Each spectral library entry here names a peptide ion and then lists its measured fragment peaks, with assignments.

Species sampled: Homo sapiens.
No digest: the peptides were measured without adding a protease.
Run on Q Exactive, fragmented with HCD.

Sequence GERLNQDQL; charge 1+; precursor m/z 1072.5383
81.81 1
84.08 9
86.10 3 imm. L/I
90.38 2
97.07 7
102.64 1
104.07 2
119.16 31
119.17 39
119.20 4
119.21 2
119.28 7
119.28 9
122.08 2
129.10 11
132.10 1 y1
140.11 1
147.10 7
158.08 2
173.09 2
230.15 3
236.04 2
268.00 2
268.13 3
291.14 2
305.17 2
329.18 2
343.17 8 b3
376.19 2
401.17 4
412.51 2
473.28 3
518.95 2
528.27 2
553.28 2 b5-NH3
570.30 3 b5
590.80 2
654.35 2
681.33 3 b6-NH3
691.33 2
698.36 3 b6
713.47 2
796.36 2 b7-NH3
813.38 100 b7
836.37 2
854.39 3
886.47 15 y7
919.51 7
924.40 3 b8-NH3
941.45 7 b8
951.48 3
959.45 24
960.47 6
974.56 5
1028.52 3
1029.53 3
1037.50 4
1040.58 3
1054.51 9 parent-H2O
1055.52 17 parent-NH3
1094.62 4
How sure: 99%